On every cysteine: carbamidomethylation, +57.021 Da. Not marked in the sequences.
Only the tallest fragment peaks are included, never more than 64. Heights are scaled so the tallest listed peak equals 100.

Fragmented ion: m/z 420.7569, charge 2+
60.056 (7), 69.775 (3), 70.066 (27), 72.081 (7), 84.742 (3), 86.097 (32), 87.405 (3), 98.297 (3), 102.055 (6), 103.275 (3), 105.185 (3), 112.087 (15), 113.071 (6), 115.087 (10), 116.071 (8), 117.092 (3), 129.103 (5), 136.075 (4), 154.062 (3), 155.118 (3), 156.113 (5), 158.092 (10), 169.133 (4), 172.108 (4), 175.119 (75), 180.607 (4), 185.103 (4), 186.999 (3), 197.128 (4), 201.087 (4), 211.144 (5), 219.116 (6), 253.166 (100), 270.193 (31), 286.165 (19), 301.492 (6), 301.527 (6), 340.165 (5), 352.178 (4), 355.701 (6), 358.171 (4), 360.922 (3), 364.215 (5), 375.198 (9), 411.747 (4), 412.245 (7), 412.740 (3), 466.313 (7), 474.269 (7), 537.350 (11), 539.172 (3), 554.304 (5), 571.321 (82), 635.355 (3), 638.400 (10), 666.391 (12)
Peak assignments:
175.12	y1
375.20	y3
474.27	y4
571.32	y5
286.17	y5^2
364.22	y6^2
270.19	b2
466.31	b4
537.35	b5
666.39	b6
158.09	y1-NH3
358.17	y3-NH3
554.30	y5-NH3
355.70	y6-NH3^2
253.17	b2-NH3
638.40	a6
411.75	prec-H2O^2
412.25	prec-NH3^2
169.13	internal PV-CO
197.13	internal PV
201.09	internal AE
70.07	immonium P
72.08	immonium V
86.10	immonium L/I
102.06	immonium E
112.09	immonium R-NH3
Assignment: LRPVAER
Probability: 99%
Could also be: none
PTMs: none
Calculated mass: 839.4977 Da
Error: +1.8 ppm
Share of listed intensity explained: 79%
Bond coverage: 6 of 6
Taxon: Streptomyces peucetius
Observed mass: 839.499 Da
Stretches of unproven order: none

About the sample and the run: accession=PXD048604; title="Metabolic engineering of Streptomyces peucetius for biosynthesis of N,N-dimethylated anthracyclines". Taxonomy: Streptomyces peucetius subsp. caesius. The proteins underwent trypsin digestion. Precursors were fragmented using HCD; instrument: Q Exactive HF.